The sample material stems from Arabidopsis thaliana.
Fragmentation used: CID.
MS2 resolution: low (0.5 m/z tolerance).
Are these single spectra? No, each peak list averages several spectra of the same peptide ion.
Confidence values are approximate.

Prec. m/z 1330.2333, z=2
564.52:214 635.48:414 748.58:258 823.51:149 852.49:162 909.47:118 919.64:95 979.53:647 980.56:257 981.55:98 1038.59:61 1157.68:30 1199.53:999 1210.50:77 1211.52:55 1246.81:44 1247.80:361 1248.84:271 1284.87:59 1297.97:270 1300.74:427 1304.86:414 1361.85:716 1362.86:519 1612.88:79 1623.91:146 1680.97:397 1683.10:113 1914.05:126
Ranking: {"(+304.21)-IC(+57.02)C(+57.02)IGAGYVGGPTMAVIALK(+304.21)": 0.90}
Calculated monoisotopic mass: 2658.4521 Da
Matched intensity: 76%
Order not fixed by the main ion series: I1-A6, P12-V16, L19-K20
Peaks accounted for: [(564.52, "y2"), (635.48, "y3"), (748.58, "y4"), (823.51, "a4"), (979.53, "b6"), (980.56, "b6 isotope"), (1199.53, "b8"), (1247.80, "y9"), (1248.84, "y9 isotope"), (1304.86, "y10"), (1361.85, "y11"), (1362.86, "y11 isotope"), (1623.91, "y13"), (1680.97, "y14")]